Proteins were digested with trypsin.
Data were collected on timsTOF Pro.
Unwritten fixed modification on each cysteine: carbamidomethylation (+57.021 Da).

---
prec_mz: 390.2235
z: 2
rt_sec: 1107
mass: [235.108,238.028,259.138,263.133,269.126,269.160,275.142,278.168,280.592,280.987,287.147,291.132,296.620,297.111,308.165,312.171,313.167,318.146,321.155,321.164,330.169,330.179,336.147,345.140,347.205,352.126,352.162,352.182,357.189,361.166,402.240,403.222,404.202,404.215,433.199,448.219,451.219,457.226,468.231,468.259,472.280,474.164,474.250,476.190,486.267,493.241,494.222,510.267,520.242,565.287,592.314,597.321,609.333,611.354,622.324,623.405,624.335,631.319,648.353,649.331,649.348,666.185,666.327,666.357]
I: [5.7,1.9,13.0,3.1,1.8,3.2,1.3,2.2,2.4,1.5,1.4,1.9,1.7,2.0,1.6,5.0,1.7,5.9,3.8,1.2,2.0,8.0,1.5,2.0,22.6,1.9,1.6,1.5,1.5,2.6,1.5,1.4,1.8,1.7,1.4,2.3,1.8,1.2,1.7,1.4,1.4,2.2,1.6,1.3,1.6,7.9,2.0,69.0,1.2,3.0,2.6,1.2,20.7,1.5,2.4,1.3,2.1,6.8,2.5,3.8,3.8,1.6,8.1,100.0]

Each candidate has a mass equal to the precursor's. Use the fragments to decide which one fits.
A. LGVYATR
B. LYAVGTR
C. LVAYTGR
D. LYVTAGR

A. b and y ions with a match: 4 for A, 1 for B, 1 for C and 1 for D.

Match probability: 99%
Peak labels: {"666.357": "y6", "510.267": "y4", "347.205": "y3", "609.333": "y5", "259.138": "y2-NH3", "330.179": "y3-NH3", "493.241": "y4-NH3", "235.108": "YA internal", "649.331": "y6-NH3", "592.314": "y5-NH3", "648.353": "y6-H2O", "486.267": "b5-H2O"}